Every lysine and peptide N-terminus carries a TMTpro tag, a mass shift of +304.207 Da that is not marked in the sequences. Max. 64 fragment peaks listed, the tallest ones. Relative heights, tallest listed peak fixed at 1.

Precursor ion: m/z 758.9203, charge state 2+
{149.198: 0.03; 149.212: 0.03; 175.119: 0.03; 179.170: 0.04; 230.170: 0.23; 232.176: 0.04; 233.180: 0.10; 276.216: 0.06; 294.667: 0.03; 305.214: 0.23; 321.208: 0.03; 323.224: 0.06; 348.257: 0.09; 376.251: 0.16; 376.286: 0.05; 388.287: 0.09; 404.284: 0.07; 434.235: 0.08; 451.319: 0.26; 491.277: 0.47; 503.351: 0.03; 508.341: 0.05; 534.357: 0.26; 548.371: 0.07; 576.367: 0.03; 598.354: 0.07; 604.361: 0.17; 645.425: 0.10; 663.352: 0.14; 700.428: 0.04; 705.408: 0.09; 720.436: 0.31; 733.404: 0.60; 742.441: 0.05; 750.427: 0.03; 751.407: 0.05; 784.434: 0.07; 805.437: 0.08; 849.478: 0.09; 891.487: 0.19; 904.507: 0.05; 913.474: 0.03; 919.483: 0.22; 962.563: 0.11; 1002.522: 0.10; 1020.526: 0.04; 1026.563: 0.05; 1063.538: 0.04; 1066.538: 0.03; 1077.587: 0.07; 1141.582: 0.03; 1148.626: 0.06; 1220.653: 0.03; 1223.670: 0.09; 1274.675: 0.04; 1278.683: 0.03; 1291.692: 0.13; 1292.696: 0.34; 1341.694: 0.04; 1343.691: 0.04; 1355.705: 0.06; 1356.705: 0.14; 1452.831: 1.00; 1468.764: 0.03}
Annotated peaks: 451.319 = y1 +K, 598.354 = y2 +M(+15.99), 784.434 = y3 +W, 913.474 = y4 +E, 1026.563 = y5 +L, 1141.582 = y6 +D, 376.251 = b1 +A, 491.277 = b2 +D, 604.361 = b3 +L, 733.404 = b4 +E, 919.483 = b5 +W, 534.357 = y2-64, 720.436 = y3-64, 849.478 = y4-64, 962.563 = y5-64, 1077.587 = y6-64, 1002.522 = b6-64, 348.257 = a1, 576.367 = a3, 705.408 = a4, 891.487 = a5, 305.214 = cleaved tag
Likeliest peptide: ADLEWM(+15.99)K
Confidence: almost certain, 99%
Molecular formula: C56[13C]14H111N11[15N]4O19S | Cleavages seen: 6 of 6 | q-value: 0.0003 | Taxon: Mus musculus

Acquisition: This sample is of Mus musculus origin. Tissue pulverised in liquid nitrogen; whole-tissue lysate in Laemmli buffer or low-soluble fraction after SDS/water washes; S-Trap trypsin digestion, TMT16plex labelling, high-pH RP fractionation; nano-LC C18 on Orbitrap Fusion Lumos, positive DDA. The digesting enzyme was trypsin. Instrument = Orbitrap Fusion Lumos.